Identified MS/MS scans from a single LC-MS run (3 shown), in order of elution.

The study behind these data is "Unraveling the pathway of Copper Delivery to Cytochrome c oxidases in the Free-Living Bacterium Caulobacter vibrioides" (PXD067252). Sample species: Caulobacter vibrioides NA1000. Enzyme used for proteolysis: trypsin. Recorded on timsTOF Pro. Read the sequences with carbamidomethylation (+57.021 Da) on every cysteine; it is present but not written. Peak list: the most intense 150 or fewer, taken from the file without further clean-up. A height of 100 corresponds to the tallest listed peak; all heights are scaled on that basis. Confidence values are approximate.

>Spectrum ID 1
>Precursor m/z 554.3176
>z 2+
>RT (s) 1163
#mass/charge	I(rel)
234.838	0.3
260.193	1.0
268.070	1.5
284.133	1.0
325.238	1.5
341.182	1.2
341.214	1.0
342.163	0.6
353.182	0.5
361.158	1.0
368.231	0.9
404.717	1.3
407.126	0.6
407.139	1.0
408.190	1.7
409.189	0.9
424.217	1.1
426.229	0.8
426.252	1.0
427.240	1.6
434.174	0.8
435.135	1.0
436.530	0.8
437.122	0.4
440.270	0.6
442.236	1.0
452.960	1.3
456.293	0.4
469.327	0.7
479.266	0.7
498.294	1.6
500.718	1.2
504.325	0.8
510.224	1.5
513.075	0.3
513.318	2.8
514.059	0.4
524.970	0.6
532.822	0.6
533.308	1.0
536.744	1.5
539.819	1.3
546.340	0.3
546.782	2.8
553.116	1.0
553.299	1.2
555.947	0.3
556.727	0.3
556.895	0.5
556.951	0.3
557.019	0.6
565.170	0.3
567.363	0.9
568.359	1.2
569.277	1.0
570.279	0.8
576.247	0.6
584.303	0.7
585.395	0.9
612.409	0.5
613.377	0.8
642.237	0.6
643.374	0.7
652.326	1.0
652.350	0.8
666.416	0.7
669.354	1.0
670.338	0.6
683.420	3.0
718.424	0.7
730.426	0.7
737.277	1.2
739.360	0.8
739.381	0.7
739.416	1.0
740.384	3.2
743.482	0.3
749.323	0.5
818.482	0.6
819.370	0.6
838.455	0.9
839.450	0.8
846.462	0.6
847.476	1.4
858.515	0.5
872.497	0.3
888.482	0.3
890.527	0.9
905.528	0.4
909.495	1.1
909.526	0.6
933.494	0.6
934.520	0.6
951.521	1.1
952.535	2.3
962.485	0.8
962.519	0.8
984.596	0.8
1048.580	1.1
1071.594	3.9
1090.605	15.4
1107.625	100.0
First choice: RIVSGVAYSR
Assignment confidence: 90%
Other possibilities: none close
Calculated mass: 1106.6196 Da | Cleavages seen: 6 of 9 | Protein match: Aspartokinase (CCNA_00886, A0A0H3C6R1) | Protein positions: 259-268 | Species: Caulobacter vibrioides
Fragment matches: 652.350 y6 | 739.381 y7 | 838.455 y8 | 951.521 y9 | 456.293 b4 | 513.318 b5 | 683.420 b7 | 408.190 y3-NH3 | 1107.625 precursor | 409.189 y3-NH3 isotope

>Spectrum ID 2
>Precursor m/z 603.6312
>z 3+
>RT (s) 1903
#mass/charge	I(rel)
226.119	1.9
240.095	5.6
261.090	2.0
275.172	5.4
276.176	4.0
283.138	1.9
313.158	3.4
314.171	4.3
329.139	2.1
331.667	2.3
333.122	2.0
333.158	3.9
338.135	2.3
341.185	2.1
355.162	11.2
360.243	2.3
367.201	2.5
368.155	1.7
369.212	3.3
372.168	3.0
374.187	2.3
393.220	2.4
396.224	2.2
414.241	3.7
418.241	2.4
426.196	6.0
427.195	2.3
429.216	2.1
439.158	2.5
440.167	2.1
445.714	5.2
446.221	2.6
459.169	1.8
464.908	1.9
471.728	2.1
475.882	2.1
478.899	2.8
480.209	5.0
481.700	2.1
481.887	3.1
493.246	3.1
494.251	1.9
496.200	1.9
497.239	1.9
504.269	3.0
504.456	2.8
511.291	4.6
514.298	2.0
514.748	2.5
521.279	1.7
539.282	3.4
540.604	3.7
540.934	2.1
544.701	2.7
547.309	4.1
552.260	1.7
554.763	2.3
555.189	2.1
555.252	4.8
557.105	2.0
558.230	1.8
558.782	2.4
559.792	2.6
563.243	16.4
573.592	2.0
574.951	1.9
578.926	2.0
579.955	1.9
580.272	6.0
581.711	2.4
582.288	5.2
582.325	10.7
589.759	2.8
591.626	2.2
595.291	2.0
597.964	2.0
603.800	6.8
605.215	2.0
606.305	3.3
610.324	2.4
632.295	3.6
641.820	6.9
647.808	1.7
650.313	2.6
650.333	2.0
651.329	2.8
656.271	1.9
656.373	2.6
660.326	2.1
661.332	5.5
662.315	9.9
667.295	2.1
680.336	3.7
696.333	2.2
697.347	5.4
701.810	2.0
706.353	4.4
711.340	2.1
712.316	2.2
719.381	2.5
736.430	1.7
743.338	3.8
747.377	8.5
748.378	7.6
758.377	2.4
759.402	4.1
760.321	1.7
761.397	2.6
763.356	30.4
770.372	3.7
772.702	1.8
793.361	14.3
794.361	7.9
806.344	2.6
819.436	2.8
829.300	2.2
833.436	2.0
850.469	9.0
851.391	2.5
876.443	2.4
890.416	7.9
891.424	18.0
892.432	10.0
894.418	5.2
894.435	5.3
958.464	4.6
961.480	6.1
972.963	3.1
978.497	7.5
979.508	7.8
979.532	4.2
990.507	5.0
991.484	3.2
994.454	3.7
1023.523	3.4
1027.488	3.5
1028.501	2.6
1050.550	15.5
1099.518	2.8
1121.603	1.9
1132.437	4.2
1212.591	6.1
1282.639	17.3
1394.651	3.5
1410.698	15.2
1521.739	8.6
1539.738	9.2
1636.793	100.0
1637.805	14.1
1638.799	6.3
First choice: ATPEQAIAHPNWSMGAK
Assignment confidence: 99%
Other possibilities: none close
Calculated mass: 1807.8676 Da | Cleavages seen: 11 of 16 | Protein match: 1-deoxy-D-xylulose 5-phosphate reductoisomerase (dxr, B8GWR7) | Protein positions: 194-210 | Species: Caulobacter vibrioides
Fragment matches: 275.172 y3 | 493.246 y5 | 793.361 y7 | 890.416 y8 | 445.714 y8++ | 1027.488 y9 | 606.305 y11++ | 1282.639 y12 | 641.820 y12++ | 1410.698 y13 | 1539.738 y14 | 770.372 y14++ | 1636.793 y15 | 579.955 y16+++ | 1521.739 y14-H2O | 580.272 b6-H2O | 650.313 b12-NH3++ | 355.162 int(PEQ) | 426.196 int(PEQA) | 539.282 int(PEQAI) | 610.324 int(PEQAIA) | 427.195 int(PEQA) isotope | 494.251 y5 isotope | 794.361 y7 isotope | 1028.501 y9 isotope | 1637.805 y15 isotope | 1638.799 y15 2nd isotope

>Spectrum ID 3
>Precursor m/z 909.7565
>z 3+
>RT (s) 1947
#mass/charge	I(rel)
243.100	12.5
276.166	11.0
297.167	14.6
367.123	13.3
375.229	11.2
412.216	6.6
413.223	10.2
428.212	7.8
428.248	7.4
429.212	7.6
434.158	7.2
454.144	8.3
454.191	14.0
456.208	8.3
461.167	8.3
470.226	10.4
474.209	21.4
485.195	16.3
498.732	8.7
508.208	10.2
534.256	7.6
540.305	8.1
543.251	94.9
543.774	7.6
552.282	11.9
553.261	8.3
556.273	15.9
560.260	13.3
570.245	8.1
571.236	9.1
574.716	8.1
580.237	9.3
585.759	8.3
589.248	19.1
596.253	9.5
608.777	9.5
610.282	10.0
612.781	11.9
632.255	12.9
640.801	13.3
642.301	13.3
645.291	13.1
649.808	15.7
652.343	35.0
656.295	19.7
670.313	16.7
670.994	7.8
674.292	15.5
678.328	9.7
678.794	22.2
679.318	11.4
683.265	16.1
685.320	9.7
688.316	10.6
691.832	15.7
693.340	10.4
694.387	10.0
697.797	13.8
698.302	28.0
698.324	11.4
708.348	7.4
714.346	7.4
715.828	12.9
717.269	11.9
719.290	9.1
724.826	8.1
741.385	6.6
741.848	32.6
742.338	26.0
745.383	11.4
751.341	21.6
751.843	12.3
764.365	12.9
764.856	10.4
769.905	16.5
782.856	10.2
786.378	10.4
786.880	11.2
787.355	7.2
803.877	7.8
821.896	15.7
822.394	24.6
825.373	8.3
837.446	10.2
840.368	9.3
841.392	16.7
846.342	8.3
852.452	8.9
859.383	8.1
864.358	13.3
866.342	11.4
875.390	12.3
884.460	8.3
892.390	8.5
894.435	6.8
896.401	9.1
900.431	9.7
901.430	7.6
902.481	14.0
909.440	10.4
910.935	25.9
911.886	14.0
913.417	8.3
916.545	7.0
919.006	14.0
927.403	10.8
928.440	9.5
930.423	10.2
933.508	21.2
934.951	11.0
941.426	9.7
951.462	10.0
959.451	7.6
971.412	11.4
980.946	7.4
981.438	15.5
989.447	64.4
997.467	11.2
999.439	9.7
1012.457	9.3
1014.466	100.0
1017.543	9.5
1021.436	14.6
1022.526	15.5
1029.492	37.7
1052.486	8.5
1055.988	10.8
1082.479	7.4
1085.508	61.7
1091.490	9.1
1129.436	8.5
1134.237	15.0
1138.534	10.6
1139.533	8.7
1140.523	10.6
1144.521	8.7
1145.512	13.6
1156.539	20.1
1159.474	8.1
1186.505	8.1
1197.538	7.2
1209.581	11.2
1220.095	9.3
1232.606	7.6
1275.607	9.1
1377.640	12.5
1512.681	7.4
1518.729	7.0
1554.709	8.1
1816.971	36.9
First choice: VDVNQGTTDVDSPTAAAAGGTM(+15.99)NYVTR
Assignment confidence: 90%
Other possibilities: none close
Calculated mass: 2726.2454 Da | Cleavages seen: 14 of 26 | Protein match: TonB-dependent receptor (CCNA_00210, A0A0H3C4Q2) | Protein positions: 142-168 | Species: Caulobacter vibrioides
Fragment matches: 276.166 y2 | 375.229 y3 | 652.343 y5 | 900.431 y7 | 1014.466 y9 | 1085.508 y10 | 543.251 y10++ | 1156.539 y11 | 649.808 y13++ | 428.212 b4 | 556.273 b5 | 714.346 b7 | 930.423 b9 | 1029.492 b10 | 1144.521 b11 | 470.226 y8-H2O++ | 498.732 y9-H2O++ | 534.256 y10-H2O++ | 1138.534 y11-H2O | 1209.581 y12-H2O | 640.801 y13-H2O++ | 691.832 y14-NH3++ | 841.392 y17-NH3++ | 1012.457 b10-NH3 | 1554.709 b16-NH3 | 412.216 int(PTAAA) | 901.430 y7 isotope | 1139.533 y11-H2O isotope